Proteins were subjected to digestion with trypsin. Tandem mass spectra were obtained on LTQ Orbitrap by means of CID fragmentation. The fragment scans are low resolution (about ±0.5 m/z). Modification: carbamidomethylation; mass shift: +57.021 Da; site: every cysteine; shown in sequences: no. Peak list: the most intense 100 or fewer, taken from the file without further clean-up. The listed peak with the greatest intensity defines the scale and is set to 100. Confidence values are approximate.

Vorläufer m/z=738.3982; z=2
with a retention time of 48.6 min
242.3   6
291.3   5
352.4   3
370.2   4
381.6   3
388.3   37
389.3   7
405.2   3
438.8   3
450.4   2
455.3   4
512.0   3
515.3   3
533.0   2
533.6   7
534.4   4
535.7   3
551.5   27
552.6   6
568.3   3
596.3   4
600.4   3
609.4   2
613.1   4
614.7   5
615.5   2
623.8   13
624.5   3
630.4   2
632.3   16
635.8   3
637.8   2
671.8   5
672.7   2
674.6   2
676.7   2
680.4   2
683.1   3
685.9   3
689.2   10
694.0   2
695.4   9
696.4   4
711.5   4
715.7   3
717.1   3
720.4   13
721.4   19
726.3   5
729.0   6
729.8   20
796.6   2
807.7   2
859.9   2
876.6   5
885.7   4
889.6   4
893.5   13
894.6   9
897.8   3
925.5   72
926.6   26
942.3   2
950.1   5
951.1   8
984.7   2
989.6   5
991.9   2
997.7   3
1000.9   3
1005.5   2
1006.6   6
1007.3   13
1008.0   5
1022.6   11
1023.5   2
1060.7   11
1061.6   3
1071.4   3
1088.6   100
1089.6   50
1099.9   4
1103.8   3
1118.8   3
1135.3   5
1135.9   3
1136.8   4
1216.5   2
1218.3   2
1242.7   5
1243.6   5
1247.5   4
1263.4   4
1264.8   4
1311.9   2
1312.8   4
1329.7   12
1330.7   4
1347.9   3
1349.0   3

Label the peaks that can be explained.
y(3) = 291.3, y(4) = 388.3, y(5) = 551.5, y(6) = 680.4, y(8) = 893.5, y(9) = 1022.6, y(11)++ = 632.3, y(12)++ = 689.2, b(7) = 796.6, b(8) = 925.5, b(9) = 1088.6, b(11) = 1242.7, b(12) = 1329.7, y(7)-NH3 = 720.4, y(9)-NH3 = 1005.5, b(6)-H2O = 721.4, a(6) = 711.5, a(9) = 1060.7, y(4) iso1 = 389.3, y(5) iso1 = 552.6, y(8) iso1 = 894.6, b(8) iso1 = 926.6, y(9) iso1 = 1023.5, b(9) iso1 = 1089.6, b(11) iso1 = 1243.6, b(12) iso1 = 1330.7

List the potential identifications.
1. VLQLERGEYPGSK (99%)

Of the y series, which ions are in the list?
y3, y4, y5, y6, y8, y9, y11 and y12.

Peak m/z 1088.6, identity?
The ion b(9) gives the peak at m/z 1088.6; it corresponds to the first 9 residues (VLQLERGEY), charge 1+.

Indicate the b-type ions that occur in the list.
b7, b8, b9, b11 and b12.